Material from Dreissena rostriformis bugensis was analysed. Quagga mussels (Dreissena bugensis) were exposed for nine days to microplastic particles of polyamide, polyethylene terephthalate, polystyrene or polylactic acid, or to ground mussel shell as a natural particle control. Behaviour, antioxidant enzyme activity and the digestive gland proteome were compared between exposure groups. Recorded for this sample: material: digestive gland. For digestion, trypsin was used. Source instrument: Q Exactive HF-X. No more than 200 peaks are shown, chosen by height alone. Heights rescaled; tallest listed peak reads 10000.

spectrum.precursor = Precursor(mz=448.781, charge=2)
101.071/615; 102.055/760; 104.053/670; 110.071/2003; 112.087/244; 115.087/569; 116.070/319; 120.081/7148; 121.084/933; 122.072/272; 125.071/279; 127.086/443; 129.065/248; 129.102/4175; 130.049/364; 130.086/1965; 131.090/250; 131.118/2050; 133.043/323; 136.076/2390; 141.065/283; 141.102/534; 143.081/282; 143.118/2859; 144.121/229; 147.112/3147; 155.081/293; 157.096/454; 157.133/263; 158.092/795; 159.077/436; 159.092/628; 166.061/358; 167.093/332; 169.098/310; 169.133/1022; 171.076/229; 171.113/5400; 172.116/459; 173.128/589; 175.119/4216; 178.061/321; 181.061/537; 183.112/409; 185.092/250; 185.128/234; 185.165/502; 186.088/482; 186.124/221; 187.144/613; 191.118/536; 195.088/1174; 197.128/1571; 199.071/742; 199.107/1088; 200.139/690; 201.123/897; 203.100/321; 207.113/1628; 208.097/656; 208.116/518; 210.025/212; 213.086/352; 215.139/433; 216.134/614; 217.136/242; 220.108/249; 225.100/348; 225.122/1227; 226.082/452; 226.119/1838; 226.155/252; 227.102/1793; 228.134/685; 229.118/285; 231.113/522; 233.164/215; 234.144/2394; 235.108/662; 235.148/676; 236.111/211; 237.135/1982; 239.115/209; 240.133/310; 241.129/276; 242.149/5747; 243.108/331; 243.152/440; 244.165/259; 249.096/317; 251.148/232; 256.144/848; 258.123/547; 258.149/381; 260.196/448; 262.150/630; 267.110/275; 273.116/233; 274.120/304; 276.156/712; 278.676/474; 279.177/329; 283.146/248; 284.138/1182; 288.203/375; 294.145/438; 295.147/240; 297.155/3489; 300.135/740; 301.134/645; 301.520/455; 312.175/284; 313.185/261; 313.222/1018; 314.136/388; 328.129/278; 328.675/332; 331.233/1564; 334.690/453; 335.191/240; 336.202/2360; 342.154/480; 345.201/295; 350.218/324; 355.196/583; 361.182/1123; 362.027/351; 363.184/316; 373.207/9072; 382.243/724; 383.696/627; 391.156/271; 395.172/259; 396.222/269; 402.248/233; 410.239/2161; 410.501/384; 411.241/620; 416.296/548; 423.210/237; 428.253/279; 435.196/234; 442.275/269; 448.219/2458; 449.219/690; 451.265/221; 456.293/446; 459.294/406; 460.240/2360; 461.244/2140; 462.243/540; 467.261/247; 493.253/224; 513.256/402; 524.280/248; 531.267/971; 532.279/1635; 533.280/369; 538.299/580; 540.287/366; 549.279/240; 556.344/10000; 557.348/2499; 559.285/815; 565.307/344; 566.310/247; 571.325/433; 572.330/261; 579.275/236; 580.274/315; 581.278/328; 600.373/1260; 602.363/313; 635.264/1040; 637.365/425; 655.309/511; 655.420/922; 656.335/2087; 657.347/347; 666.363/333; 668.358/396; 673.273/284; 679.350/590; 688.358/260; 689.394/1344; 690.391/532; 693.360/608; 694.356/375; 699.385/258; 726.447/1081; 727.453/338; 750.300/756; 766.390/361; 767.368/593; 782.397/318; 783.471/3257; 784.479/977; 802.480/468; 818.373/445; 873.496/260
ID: LGAVPQALK
Estimated probability: 99%
PTMs: none
Calculated mass: 895.5491 Da
Intensity explained: 31%
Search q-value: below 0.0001
Protein match: Phytanoyl-CoA dioxygenase family protein (DPMN_099633, A0A9D4LHM6)
Order not shown by the fragments: none
Explained peaks:
* 147.112 = y1
* 260.196 = y2
* 331.233 = y3
* 459.294 = y4
* 556.344 = y5
* 278.676 = y5^2+
* 726.447 = y7
* 783.471 = y8
* 171.113 = b2
* 242.149 = b3
* 637.365 = b7
* 129.102 = y1-H2O
* 130.086 = y1-NH3
* 313.222 = y3-H2O
* 143.118 = a2
* 228.134 = internal GAV
* 297.155 = internal PQA
* 313.185 = internal QAL
* 396.222 = internal AVPQ
* 410.239 = internal PQAL
* 101.071 = Q immonium
* 131.090 = y1-NH3 isotope
* 144.121 = a2 isotope
* 172.116 = b2 isotope
* 243.152 = b3 isotope
* 279.177 = y5^2+ isotope
* 411.241 = internal PQAL isotope
* 557.348 = y5 isotope
* 727.453 = y7 isotope
* 784.479 = y8 isotope